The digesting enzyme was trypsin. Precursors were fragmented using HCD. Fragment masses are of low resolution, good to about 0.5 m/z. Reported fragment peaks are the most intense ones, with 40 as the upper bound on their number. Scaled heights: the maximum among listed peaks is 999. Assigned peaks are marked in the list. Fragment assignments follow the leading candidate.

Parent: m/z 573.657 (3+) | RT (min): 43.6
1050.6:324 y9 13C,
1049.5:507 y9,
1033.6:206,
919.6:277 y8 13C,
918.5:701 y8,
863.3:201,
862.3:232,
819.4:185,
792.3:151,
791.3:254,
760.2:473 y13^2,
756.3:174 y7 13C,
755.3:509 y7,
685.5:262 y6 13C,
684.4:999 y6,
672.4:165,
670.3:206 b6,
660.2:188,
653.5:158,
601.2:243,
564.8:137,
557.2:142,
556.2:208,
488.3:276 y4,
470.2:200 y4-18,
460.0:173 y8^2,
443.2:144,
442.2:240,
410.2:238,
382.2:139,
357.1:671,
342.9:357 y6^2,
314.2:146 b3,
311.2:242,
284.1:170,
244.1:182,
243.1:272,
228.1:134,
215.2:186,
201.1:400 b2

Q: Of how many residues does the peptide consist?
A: 15 residues long.

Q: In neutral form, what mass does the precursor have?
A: 1717.949 Da, the result of (m/z minus 1.00728) times 3.

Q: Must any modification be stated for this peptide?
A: The answer is no.

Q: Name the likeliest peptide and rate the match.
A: TVLENIMYAPVNVKK - 99%

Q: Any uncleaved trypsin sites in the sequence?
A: The peptide has 1, after K14.

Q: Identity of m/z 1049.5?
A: Assignment for m/z 1049.5: y9, i.e. the last 9 residues (MYAPVNVKK), charge 1+.

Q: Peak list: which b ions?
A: b2, b3 and b6.

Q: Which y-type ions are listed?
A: y4, y6, y7, y8, y9 and y13.